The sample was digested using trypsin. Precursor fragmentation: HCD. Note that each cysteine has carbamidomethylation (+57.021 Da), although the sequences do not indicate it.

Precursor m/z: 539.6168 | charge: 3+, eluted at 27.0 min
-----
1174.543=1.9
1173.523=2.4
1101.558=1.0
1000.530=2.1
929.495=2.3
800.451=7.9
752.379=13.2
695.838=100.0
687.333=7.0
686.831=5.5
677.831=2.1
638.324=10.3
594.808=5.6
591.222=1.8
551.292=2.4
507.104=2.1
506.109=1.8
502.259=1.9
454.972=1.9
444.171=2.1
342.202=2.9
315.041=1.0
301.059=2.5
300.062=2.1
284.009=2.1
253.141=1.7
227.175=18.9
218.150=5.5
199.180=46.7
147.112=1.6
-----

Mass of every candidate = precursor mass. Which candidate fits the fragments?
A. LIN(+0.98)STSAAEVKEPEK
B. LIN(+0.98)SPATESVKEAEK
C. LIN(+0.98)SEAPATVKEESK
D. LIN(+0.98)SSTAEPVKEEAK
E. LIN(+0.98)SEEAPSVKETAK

D: LIN(+0.98)SSTAEPVKEEAK. Matched b and y ions per candidate: 10 for A, 7 for B, 7 for C, 12 for D and 9 for E.

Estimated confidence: 99%
Annotated peaks:
147.112 → y1
218.150 → y2
800.451 → y7
929.495 → y8
1000.530 → y9
551.292 → y10++
594.808 → y11++
638.324 → y12++
695.838 → y13++
752.379 → y14++
227.175 → b2
342.202 → b3
686.831 → y13-H2O++
199.180 → a2
687.333 → y13-H2O++ M+1